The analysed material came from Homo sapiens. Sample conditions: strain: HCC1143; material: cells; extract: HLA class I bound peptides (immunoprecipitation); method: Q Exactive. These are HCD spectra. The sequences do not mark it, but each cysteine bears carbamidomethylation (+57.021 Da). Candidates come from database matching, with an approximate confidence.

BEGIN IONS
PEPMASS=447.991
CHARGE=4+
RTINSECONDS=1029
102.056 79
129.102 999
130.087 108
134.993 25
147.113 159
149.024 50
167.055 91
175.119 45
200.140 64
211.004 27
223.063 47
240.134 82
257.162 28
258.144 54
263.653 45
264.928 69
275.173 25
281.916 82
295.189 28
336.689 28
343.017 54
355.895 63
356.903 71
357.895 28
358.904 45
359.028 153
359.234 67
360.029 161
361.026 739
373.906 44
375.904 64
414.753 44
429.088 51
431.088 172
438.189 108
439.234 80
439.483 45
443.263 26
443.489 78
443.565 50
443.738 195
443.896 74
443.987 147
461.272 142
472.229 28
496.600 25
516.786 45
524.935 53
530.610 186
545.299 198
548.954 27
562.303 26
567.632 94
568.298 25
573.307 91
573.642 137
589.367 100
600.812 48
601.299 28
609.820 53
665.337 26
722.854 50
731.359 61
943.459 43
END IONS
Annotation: 102.056: immonium E | 129.102: y1-H2O | 130.087: y1-NH3 | 147.113: y1 | 200.140: b2 | 257.162: y2-H2O | 258.144: y2-NH3 | 275.173: y2 | 295.189: y5^2+ | 359.234: y6^2+ | 414.753: y7-H2O^2+ | 443.263: b4 | 443.489: p-H2O^4+ | 443.565: b12^3+ | 443.738: p-NH3^4+ | 443.896: b12^3+ isotope | 443.987: p-NH3^4+ isotope | 461.272: y4 | 472.229: b9^2+ | 516.786: y9^2+ | 530.610: y14^3+ | 545.299: y10^2+ | 573.307: y15^3+ | 573.642: y15^3+ isotope | 589.367: y5 | 600.812: y11-H2O^2+ | 609.820: y11^2+ | 665.337: y12-NH3^2+ | 722.854: y13-NH3^2+ | 731.359: y13^2+
Candidate peptides: {"AKKDQEGGEEKKSVQK": "almost certain"}
Formula: C74H129N23O28 | Matched intensity: 55% | Bond coverage: 13 of 15 | From protein: Protein diaphanous homolog 1 (DIAPH1, O60610) | Organism: Homo sapiens